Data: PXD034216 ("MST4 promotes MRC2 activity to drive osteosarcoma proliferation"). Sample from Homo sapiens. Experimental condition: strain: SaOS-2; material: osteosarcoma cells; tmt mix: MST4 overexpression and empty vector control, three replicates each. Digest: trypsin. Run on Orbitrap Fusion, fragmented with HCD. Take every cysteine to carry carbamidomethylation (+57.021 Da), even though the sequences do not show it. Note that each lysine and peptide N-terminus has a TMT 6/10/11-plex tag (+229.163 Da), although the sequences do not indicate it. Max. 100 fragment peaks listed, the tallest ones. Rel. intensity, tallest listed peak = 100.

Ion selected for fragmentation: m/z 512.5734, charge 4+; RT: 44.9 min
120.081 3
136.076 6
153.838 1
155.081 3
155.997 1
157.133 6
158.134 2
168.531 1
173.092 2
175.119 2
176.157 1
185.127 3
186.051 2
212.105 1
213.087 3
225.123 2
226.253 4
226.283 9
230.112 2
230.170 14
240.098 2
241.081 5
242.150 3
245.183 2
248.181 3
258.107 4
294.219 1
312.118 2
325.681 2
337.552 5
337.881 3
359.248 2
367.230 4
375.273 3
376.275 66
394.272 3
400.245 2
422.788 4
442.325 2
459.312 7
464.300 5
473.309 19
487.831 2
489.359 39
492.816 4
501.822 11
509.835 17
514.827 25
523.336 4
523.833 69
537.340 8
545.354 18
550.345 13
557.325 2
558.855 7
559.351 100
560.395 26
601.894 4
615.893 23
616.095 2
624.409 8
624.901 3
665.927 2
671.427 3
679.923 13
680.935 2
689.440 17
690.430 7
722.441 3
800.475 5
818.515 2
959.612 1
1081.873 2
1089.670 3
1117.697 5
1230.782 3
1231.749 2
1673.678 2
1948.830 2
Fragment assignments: 376.275: y1, 489.359: y2, 245.183: y2^2, 560.395: y3, 689.440: y4, 294.219: b1^2, 394.272: b3^2, 422.788: b4^2, 473.309: b5^2, 523.833: b6^2, 1117.697: b7, 559.351: b7^2, 1230.782: b8, 615.893: b8^2, 679.923: b9^2, 359.248: y1-NH3, 671.427: y4-H2O, 800.475: y5-NH3, 400.245: y5-H2O^2, 464.300: b5-H2O^2, 514.827: b6-H2O^2, 550.345: b7-H2O^2, 155.081: internal-TA-H2O, 157.133: internal-AL-CO, 173.092: internal-TA, 185.127: internal-AL, 230.112: internal-QE-CO, 240.098: internal-QE-H2O, 242.150: internal-LQ, 258.107: internal-QE, 230.170: intact tag, 158.134: internal-AL-CO+i
Candidate: KISGTTALQEALK
Estimated confidence: 0.99
Next best: n/a
Theoretical neutral mass: 2046.2657 Da
Matched intensity: 72%
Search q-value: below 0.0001
Stretches of unproven order: I2-S3